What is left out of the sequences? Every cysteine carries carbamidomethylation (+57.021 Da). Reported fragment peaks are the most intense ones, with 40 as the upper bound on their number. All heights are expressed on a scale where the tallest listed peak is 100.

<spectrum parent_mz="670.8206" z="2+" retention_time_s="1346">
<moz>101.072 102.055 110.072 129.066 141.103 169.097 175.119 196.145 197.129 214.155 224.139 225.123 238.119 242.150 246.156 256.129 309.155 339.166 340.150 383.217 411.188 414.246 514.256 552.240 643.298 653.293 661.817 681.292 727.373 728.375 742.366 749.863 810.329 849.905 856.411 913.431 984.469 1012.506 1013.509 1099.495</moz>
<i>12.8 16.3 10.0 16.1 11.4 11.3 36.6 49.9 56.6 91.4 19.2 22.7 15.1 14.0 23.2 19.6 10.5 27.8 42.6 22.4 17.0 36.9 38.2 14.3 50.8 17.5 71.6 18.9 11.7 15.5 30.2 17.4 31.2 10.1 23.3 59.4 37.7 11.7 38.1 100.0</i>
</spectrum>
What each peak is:
mz,ion
101.072,a1
102.055,immonium E
110.072,immonium H
129.066,int. AG
175.119,y1
214.155,a2
224.139,b2-H2O
225.123,b2-NH3
242.150,b2
246.156,y2
339.166,b3-H2O
340.150,b3-NH3
383.217,y3
411.188,b4-NH3
514.256,y4
643.298,y5
661.817,p-H2O 2+
742.366,y6
856.411,y7
913.431,y8
984.469,y9
1099.495,y10
Peptide call: QIDAGNVEMHAR
Posterior probability: 99%
Runners-up: none close
Molecular formula: C54H89N19O19S; Error: -2.7 ppm; Backbone bonds with an ion: 10 of 11; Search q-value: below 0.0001; Source protein: succinate dehydrogenase (sdhA, Q0RE27); Taxon: Frankia alni; Neutral mass: 1339.627 Da; Residues whose order the peaks leave open: Q1-I2
Probably mixed in: APSAPSTPTDPAAR [z=2] - b2 169.097, b3 256.129, y4 414.246, y7 727.373, y10 1012.506

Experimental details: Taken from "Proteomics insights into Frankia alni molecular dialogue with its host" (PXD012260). organism=Frankia alni ACN14a. Recorded for this sample: strain: ACN14a. Digest: trypsin. Measured on Q Exactive.